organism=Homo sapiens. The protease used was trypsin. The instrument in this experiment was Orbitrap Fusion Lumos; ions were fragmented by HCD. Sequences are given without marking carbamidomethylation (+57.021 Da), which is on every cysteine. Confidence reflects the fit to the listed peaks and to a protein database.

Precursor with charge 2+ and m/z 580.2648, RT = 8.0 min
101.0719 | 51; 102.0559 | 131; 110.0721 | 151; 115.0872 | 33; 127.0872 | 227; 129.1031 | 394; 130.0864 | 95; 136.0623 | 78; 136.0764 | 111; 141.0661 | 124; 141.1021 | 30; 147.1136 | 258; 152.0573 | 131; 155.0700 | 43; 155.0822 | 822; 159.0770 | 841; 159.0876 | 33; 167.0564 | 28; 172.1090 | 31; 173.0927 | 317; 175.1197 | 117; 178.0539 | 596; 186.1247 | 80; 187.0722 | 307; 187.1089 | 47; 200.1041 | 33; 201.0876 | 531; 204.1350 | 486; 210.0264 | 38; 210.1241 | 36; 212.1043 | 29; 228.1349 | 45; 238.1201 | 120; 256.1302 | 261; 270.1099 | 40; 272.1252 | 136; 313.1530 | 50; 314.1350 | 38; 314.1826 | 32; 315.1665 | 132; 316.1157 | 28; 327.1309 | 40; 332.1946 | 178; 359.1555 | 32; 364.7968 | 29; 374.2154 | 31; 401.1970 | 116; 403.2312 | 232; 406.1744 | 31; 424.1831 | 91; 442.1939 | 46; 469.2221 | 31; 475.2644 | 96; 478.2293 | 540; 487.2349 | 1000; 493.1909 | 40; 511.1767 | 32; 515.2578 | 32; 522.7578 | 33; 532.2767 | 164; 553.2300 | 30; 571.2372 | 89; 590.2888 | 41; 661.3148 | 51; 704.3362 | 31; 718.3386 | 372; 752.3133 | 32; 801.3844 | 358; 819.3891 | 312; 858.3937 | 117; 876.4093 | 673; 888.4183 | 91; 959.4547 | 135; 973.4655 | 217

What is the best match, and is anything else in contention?
1) DAPGTGEEAQGK (near certain)

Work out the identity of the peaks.
m/z 147.11: y1
m/z 204.14: y2
m/z 332.19: y3
m/z 403.23: y4
m/z 532.28: y5
m/z 661.31: y6
m/z 718.34: y7
m/z 819.39: y8
m/z 876.41: y9
m/z 973.47: y10
m/z 487.23: y10++
m/z 522.76: y11++
m/z 187.07: b2
m/z 442.19: b5
m/z 129.10: y1-H2O
m/z 130.09: y1-NH3
m/z 186.12: y2-H2O
m/z 187.11: y2-NH3
m/z 314.18: y3-H2O
m/z 315.17: y3-NH3
m/z 801.38: y8-H2O
m/z 401.20: y8-H2O++
m/z 858.39: y9-H2O
m/z 478.23: y10-H2O++
m/z 424.18: b5-H2O
m/z 159.08: a2
m/z 256.13: a3
m/z 127.09: int. PG-CO
m/z 155.08: int. PG
m/z 172.11: int. AQ-CO
m/z 173.09: int. EA-CO
m/z 200.10: int. AQ
m/z 201.09: int. EA
m/z 313.15: int. PGTG
m/z 316.12: int. GEE
m/z 571.24: int. PGTGEE
m/z 101.07: Q immonium
m/z 102.06: E immonium

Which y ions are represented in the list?
y1, y2, y3, y4, y5, y6, y7, y8, y9, y10 and y11.

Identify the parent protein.
Nesprin-2 (SYNE2, Q8WXH0), residues 287 to 298.